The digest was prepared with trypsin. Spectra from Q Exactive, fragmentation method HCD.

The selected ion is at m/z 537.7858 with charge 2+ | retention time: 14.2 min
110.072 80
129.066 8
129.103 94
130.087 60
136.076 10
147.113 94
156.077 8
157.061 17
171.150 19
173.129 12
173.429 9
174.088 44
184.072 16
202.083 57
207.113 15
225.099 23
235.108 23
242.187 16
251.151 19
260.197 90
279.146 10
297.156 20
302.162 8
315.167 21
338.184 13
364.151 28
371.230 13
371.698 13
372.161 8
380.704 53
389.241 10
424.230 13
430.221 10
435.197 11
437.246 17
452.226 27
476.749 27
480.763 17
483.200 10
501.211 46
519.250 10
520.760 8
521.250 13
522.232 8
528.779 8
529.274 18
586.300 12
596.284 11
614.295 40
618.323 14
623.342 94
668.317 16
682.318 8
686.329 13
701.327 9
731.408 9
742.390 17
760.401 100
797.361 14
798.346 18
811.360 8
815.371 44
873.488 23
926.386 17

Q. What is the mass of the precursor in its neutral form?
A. The m/z less the proton mass (1.00728), all multiplied by 2, is 1073.557 Da.

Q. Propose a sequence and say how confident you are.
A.
1. NSLHSFELK - 99%

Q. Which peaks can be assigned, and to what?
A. 110.072 imm. H, 129.103 y1-H2O, 130.087 y1-NH3, 147.113 y1, 174.088 a2, 184.072 b2-H2O, 202.083 b2, 207.113 internal SF-CO, 225.099 internal HS, 235.108 internal SF, 242.187 y2-H2O, 251.151 internal LH, 260.197 y2, 297.156 b3-H2O, 315.167 b3, 338.184 internal SLH, 364.151 internal SFE, 371.230 y3-H2O, 371.698 y6-H2O++, 380.704 y6++, 389.241 y3, 424.230 a4, 435.197 b4-NH3, 437.246 y7++, 452.226 b4, 480.763 y8++, 501.211 internal HSFE, 521.250 b5-H2O, 522.232 b5-NH3, 528.779 p-H2O++, 529.274 p-NH3++, 623.342 y5, 668.317 b6-H2O, 686.329 b6, 742.390 y6-H2O, 760.401 y6, 797.361 b7-H2O, 798.346 b7-NH3, 815.371 b7, 873.488 y7

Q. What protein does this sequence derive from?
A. DNA-directed RNA polymerases IV and V subunit 4 (NRPD4, Q6DBA5), residues 75 to 83; number of other genes with the same peptide: 10.

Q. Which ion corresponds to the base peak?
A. Ion: y6. m/z: 760.401. Corresponds to the last 6 residues (HSFELK), charge 1+.